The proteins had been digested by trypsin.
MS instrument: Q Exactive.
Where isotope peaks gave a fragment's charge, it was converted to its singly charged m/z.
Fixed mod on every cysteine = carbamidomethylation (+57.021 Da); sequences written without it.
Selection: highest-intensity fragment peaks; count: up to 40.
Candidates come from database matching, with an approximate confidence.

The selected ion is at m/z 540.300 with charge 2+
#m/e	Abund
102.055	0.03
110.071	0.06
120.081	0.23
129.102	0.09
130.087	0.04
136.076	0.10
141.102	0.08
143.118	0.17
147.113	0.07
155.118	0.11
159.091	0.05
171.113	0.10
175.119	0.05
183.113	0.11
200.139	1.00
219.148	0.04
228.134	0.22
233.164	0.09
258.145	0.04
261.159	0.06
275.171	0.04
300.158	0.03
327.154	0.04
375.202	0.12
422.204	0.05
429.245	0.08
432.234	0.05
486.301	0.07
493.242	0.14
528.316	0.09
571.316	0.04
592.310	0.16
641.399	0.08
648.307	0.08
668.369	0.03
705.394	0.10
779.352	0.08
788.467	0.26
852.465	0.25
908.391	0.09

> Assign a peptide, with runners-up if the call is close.
NIFLVAM[+15.9949]QK
Confidence: very high

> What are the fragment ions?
[(120.081, "Imm-F"), (129.102, "y1-H2O"), (130.087, "y1-NH3"), (143.118, "int(VA-CO)"), (147.113, "y1"), (171.113, "int(VA)"), (200.139, "a2"), (228.134, "b2"), (233.164, "int(IF-CO)"), (258.145, "y2-NH3"), (261.159, "int(IF)"), (275.171, "y2"), (375.202, "b3"), (422.204, "y3"), (429.245, "y4-CH4SO"), (493.242, "y4"), (528.316, "y5-CH4SO"), (592.310, "y5"), (641.399, "y6-CH4SO"), (705.394, "y6"), (788.467, "y7-CH4SO"), (852.465, "y7")]